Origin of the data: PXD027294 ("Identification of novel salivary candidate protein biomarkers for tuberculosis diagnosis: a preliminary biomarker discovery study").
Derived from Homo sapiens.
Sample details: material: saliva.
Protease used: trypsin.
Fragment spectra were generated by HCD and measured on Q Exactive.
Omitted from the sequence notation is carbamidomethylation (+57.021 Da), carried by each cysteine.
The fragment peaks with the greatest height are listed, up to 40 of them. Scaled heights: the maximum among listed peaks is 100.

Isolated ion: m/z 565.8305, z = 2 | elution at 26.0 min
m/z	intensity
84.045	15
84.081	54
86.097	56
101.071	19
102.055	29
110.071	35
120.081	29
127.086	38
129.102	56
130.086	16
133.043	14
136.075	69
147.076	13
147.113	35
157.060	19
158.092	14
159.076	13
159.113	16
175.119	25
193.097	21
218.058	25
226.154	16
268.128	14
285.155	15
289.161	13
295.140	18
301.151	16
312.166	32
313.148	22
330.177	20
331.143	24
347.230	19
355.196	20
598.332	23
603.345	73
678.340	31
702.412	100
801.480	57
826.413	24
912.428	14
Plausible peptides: {"GTK[Carbamyl]VVGAQSLK": 0.90}
Mods: carbamylation on K3
Formula: C48H87N15O16
Monoisotopic mass: 1129.6455 Da
Bond coverage: 6 of 10
From protein: 6-phosphogluconate dehydrogenase, decarboxylating (PGD, P52209)
Measured neutral mass: 1129.646 Da
Interpreted peaks:
* 84.045 = immonium Q-NH3
* 84.081 = immonium K-NH3
* 86.097 = immonium L/I
* 101.071 = immonium Q
* 129.102 = y1-H2O+
* 130.086 = y1-NH3+
* 147.113 = y1+
* 159.076 = b2+
* 312.166 = b3-H2O+
* 313.148 = b3-NH3+
* 330.177 = b3+
* 347.230 = y3+
* 603.345 = y6+
* 702.412 = y7+
* 801.480 = y8+